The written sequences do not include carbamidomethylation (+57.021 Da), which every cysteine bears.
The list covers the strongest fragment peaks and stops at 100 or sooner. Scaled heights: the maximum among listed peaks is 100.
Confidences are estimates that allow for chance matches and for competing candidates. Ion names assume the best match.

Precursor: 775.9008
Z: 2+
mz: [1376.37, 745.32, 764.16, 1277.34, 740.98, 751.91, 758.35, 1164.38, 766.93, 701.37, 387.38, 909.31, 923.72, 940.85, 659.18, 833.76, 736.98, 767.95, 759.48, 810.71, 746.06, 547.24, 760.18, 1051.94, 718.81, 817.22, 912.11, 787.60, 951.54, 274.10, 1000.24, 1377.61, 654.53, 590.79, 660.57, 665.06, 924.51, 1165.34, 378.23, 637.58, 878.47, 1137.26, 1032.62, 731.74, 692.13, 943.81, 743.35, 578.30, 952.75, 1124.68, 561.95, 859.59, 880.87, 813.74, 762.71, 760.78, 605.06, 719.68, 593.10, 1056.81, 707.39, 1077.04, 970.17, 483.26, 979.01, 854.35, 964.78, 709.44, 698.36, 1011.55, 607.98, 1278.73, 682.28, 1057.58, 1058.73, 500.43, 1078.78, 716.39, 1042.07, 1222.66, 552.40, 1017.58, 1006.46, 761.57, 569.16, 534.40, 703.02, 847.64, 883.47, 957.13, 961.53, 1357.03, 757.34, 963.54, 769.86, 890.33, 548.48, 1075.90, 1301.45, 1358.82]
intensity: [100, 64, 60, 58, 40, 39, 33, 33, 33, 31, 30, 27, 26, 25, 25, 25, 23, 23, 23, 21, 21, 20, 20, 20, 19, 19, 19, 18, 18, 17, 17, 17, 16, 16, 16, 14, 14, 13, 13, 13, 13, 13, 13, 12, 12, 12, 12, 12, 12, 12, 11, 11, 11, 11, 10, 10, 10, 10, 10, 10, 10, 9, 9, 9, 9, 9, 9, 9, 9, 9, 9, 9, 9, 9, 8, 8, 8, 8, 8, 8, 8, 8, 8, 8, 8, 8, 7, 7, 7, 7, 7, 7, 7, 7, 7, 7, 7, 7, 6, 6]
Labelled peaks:
- y2, 274.10
- y3, 387.38
- y6, 682.28
- b6, 740.98
- b11, 1164.38
- b12, 1277.34
- b13, 1376.37
- y6-NH3, 665.06
- y11-H3PO4++, 534.40
- b9-NH3, 909.31
- parent-H2O++, 766.93
Suggested sequence: QK[+15.9949]LLLEAGGT[+79.9663]GP[+15.9949]VR
Conf.: low
Observed mass: 1549.787 Da

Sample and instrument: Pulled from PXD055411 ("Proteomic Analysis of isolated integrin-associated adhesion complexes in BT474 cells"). Organism: Homo sapiens. The sample: strain: BT474; material: isolated integrin-associated adhesion complexes. Measurements were performed with LTQ FT as the instrument. Low-resolution MS/MS; allow 0.5 m/z on fragment masses.